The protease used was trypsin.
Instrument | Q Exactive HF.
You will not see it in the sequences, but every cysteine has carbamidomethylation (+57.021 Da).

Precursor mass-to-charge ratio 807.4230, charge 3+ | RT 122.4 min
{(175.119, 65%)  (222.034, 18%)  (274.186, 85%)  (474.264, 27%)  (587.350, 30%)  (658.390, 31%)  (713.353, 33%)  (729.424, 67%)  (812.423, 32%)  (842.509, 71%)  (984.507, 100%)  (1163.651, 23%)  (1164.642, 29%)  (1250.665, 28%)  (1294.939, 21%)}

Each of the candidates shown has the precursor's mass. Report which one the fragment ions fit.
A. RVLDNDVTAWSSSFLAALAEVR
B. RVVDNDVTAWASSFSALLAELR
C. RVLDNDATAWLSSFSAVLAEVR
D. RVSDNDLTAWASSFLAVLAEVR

A (RVLDNDVTAWSSSFLAALAEVR). Looking at matched b and y ions, we get 11 for A, 1 for B, 5 for C and 4 for D.

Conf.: 99%
Assigned peaks: y1 (175.119) | y2 (274.186) | y4 (474.264) | y5 (587.350) | y6 (658.390) | b6 (713.353) | y7 (729.424) | b7 (812.423) | y8 (842.509) | b9 (984.507) | y12 (1250.665)